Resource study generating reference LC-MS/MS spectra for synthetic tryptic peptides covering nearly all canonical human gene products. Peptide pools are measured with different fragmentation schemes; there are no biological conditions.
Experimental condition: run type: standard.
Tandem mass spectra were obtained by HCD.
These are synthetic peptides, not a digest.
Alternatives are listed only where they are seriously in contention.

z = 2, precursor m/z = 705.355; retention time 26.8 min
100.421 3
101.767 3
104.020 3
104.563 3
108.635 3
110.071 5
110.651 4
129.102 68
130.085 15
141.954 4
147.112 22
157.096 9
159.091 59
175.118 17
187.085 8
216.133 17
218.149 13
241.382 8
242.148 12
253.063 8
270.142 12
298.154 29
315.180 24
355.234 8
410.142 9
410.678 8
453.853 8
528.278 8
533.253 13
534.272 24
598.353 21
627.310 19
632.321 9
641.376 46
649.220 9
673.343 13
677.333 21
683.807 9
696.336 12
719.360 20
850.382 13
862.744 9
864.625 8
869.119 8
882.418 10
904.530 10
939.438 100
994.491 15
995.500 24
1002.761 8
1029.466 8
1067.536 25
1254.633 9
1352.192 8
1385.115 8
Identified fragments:
ion	m/z
a2	129.102
y1-17	130.085
y1	147.112
b2	157.096
Imm-W	159.091
y2	218.149
a3	315.180
y5	533.253
y10^2	534.272
y11^2	627.310
y6	632.321
b6-18	673.343
y7	719.360
y8	882.418
y9	939.438
y10	1067.536
Peptide: GVWKGYSVGEEAK (99%)
Modified residues: none
Chemical formula: C64H96N16O20